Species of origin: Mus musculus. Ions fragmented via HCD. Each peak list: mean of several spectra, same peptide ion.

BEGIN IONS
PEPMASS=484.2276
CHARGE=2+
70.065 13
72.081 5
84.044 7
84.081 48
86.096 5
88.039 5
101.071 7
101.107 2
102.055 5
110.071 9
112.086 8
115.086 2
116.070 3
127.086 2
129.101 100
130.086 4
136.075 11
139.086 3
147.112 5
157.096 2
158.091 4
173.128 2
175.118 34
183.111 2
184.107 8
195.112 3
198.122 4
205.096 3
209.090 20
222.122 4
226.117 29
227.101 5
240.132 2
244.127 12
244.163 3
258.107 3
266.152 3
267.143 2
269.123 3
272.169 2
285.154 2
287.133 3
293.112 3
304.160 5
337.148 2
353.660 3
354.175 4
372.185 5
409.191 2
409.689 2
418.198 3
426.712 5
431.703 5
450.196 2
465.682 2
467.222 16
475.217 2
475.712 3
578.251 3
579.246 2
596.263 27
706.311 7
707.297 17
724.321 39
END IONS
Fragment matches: 175.118 y1, 304.160 y2, 467.222 y3, 596.263 y4, 724.321 y5, 426.712 y6 2+, 244.127 b2, 372.185 b3, 158.091 y1-NH3, 287.133 y2-NH3, 450.196 y3-NH3, 578.251 y4-H2O, 706.311 y5-H2O, 707.297 y5-NH3, 353.660 y5-H2O 2+, 418.198 y6-NH3 2+, 226.117 b2-H2O, 227.101 b2-NH3, 354.175 b3-H2O, 88.039 a1, 475.217 p-H2O 2+, 475.712 p-NH3 2+, 258.107 internal QE, 293.112 internal EY, 84.044 Imm-E-H2O, 84.081 Imm-K-NH3, 101.071 Imm-Q, 101.107 Imm-K, 102.055 Imm-E, 112.086 Imm-R-NH3, 136.075 Imm-Y, 579.246 y4-H2O isotope
Call: DKQEYER
P(correct): 0.99
Modified residues: none
Monoisotopic mass: 966.4407 Da
Backbone bonds with an ion: 6 of 6
Source protein: Complement factor H (Cfh, P06909)